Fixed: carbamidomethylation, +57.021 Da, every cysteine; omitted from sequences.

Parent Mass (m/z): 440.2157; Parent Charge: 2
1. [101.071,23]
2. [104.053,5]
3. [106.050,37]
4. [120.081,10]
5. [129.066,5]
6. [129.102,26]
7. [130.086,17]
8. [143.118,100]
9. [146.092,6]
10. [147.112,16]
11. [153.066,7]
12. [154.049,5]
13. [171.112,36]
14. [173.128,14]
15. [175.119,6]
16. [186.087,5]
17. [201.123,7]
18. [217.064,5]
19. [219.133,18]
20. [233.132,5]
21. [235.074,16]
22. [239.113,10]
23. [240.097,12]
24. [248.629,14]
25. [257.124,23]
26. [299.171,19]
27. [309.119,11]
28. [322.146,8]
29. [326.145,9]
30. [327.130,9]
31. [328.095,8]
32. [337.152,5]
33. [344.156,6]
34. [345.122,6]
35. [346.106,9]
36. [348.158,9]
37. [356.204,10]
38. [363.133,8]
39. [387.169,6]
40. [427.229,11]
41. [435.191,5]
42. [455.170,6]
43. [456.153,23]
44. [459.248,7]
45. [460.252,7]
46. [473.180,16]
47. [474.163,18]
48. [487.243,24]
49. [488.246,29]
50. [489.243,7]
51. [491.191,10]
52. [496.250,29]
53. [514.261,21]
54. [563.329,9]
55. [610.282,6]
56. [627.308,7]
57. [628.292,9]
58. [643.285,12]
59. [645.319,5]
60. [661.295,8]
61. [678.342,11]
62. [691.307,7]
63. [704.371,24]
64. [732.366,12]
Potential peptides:
  AVQQSM(+15.99)LS: very strong, 99%
Elemental formula: C35H62N10O14S
Calculated monoisotopic mass: 878.4168 Da
Intensity explained: 45%
Bond coverage: 6 of 7
Species: Homo sapiens
Neutral mass: 878.417 Da
Stretches of unproven order: A1-V2
Explained peaks: 101.07: Q immonium, 104.05: M immonium, 106.05: y1, 143.12: a2, 171.11: b2, 201.12: y2-18, 219.13: y2, 299.17: b3, 326.15: int. QQS-18, 344.16: int. QQS, 345.12: int. QSM(+15.99)-18, 348.16: y3-18, 363.13: int. QSM(+15.99), 427.23: b4, 435.19: y4-18, 491.19: int. QQSM(+15.99), 496.25: b5-18, 514.26: b5, 643.29: b6-18, 645.32: y6-64, 661.30: b6, 691.31: y6-18

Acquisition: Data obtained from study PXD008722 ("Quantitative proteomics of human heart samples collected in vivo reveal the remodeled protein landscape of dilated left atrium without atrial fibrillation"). The sample originates from Homo sapiens. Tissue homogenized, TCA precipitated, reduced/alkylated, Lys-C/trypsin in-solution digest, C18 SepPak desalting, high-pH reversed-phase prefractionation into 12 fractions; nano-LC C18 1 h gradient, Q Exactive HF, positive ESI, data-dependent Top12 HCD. Digestion: trypsin. These are HCD spectra.